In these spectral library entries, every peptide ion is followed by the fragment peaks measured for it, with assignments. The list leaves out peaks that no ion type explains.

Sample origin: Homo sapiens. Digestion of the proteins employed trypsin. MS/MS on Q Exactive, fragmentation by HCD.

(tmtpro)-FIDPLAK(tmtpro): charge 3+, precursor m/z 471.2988
-----
120.081   66 (imm F)
183.149   183 (internal PL-28)
185.092   66 (internal DP-28)
211.144   48 (internal PL)
213.087   13 (internal DP)
229.118   32 (internal ID)
305.215   152 (tag ion)
424.288   161 (a1)
451.320   375 (y1)
452.283   594 (b1)
522.358   615 (y2)
537.373   38 (a2)
565.367   235 (b2)
635.441   84 (y3)
680.395   999 (b3)
732.494   15 (y4)
777.449   29 (b4)
-----
Estimated confidence: confident

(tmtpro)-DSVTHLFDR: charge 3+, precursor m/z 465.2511
-----
110.071   999 (imm H)
112.087   76 (imm R-17)
120.081   182 (imm F)
158.092   113 (y1-17)
175.119   632 (y1)
211.119   26 (internal TH-28)
221.103   26 (internal TH-18)
223.155   112 (internal HL-28)
233.165   61 (internal LF-28)
235.107   19 (internal FD-28)
239.113   116 (internal TH)
251.150   98 (internal HL)
261.159   22 (internal LF)
263.102   23 (internal FD)
273.119   104 (y2-17)
290.145   49 (y2)
305.214   75 (tag ion)
344.182   87 (y5(2+))
352.197   47 (internal THL)
392.247   36 (a1)
420.188   54 (y3-17)
420.241   285 (b1)
437.214   229 (y3)
489.262   62 (b2-18)
507.273   405 (b2)
513.246   25 (internal HLFD)
533.270   23 (y4-17)
550.298   368 (y4)
578.346   129 (a3)
588.332   27 (b3-18)
606.341   159 (b3)
679.398   21 (a4)
687.356   147 (y5)
689.378   94 (b4-18)
707.389   100 (b4)
788.403   109 (y6)
974.505   32 (y8)
-----
Estimated confidence: confident

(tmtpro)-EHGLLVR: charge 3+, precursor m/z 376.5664
-----
102.055   18 (imm E)
110.071   999 (imm H)
112.087   25 (imm R-17)
143.118   43 (internal GL-28)
158.092   59 (y1-17)
167.093   13 (internal HG-28)
171.113   38 (internal GL)
175.119   250 (y1)
185.165   56 (internal LV-28)
195.087   36 (internal HG)
199.180   17 (internal LL-28)
213.160   33 (internal LV)
227.175   19 (internal LL)
257.161   86 (y2-17)
274.187   56 (y2)
277.156   14 (b2-18(2+))
284.196   77 (internal GLL)
286.161   142 (b2(2+))
305.214   70 (tag ion)
308.171   18 (internal HGL)
314.672   80 (b3(2+))
347.721   42 (y6(2+))
370.245   36 (y3-17)
371.214   16 (b4(2+))
387.271   116 (y3)
406.262   144 (a1)
421.256   17 (internal HGLL)
434.257   462 (b1)
500.355   74 (y4)
540.348   10 (y5-17)
557.376   285 (y5)
628.336   22 (b3)
694.435   49 (y6)
-----
Estimated confidence: confident

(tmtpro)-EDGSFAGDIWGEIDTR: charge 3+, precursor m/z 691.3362
-----
102.055   36 (imm E)
120.081   999 (imm F)
158.092   49 (y1-17)
159.092   408 (imm W)
175.119   152 (y1)
244.093   71 (internal AGD)
259.140   62 (y2-17)
276.166   788 (y2)
305.214   197 (tag ion)
373.150   43 (internal WGE)
391.193   39 (y3)
434.257   84 (b1)
504.278   67 (y4)
549.284   129 (b2)
606.305   85 (b3)
665.341   81 (a4)
675.327   309 (b4-18)
693.338   394 (b4)
840.406   162 (b5)
876.421   307 (y7)
911.442   46 (b6)
989.505   135 (y8)
1083.490   325 (b8)
1161.549   50 (y10)
1232.588   37 (y11)
-----
Estimated confidence: confident